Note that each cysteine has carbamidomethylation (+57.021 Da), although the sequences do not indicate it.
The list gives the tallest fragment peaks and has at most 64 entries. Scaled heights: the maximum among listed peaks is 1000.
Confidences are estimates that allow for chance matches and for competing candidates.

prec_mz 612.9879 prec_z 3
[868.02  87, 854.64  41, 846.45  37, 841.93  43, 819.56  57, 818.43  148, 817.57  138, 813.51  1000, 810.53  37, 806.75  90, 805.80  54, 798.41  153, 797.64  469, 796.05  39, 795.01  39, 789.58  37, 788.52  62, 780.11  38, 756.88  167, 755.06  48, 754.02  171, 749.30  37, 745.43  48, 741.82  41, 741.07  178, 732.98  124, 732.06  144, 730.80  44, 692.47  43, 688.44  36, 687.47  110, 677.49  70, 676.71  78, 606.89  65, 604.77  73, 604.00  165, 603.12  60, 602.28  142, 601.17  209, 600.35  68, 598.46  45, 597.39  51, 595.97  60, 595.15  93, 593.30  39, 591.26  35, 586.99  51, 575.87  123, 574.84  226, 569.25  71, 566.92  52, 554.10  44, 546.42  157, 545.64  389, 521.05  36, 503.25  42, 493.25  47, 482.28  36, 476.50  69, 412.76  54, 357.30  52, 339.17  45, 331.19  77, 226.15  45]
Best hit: DKLQTYYTHAIGDIAK
Estimated probability: 99%
Competing matches: none
Modified residues: none | Formula: C83H129N21O26 | Explained intensity: 25% | Protein match: Stress-response A/B barrel domain-containing protein (KP509_17G078000, A0A8T2SXL4) | Location: 77-92 | Precursor neutral mass: 1835.942 Da
Peak annotations: b2-H2O = 226.15, y3 = 331.19, b3-H2O = 339.17, b3 = 357.30, y8++ = 412.76, y5 = 503.25, y15+++ = 574.84, y7 = 687.47, y7 M+1 = 688.44, y13-H2O++ = 732.06, y13++ = 741.07, b6 = 749.30, b13++ = 754.02, y14++ = 797.64

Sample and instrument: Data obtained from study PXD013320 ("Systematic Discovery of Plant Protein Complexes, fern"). The analysed material came from Ceratopteris richardii. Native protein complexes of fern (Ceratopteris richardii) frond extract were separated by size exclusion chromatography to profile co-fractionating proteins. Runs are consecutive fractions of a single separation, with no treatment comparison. Proteins were cut into peptides with trypsin. Spectrometer: Orbitrap Fusion. MS2 resolution: low (0.5 m/z tolerance).